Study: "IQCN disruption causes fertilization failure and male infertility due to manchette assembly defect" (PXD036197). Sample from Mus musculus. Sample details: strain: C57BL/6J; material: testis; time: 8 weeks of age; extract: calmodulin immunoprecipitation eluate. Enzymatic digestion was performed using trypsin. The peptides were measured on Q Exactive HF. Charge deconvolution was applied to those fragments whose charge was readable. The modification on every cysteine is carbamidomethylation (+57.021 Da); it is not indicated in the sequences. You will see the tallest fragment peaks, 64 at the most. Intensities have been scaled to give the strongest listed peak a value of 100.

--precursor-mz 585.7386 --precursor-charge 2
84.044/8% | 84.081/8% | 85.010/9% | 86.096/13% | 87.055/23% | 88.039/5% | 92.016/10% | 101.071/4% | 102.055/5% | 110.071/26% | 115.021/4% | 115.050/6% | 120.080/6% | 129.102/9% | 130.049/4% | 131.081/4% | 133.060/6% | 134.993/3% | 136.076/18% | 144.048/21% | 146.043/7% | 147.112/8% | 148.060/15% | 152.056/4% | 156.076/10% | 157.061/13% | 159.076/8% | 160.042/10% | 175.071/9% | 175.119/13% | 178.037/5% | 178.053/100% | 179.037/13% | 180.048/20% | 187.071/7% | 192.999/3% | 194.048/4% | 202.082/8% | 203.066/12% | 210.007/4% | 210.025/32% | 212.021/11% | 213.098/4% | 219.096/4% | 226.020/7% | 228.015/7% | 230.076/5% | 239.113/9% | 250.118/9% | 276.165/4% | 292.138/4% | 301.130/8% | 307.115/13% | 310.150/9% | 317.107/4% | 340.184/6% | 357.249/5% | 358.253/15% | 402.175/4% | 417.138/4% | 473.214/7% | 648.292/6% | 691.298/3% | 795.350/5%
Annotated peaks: 84.044 [immonium E-H2O]; 87.055 [immonium N]; 88.039 [immonium D]; 102.055 [immonium E]; 110.071 [immonium H]; 130.049 [y_1-H2O]; 136.076 [immonium Y]; 148.060 [y_1]; 175.071 [a_2]; 203.066 [b_2]; 219.096 [y_2]; 317.107 [b_3]; 691.298 [y_6]
Top candidate: SDNYATHYAE
Certainty: more likely than not, 65%
Also possible: none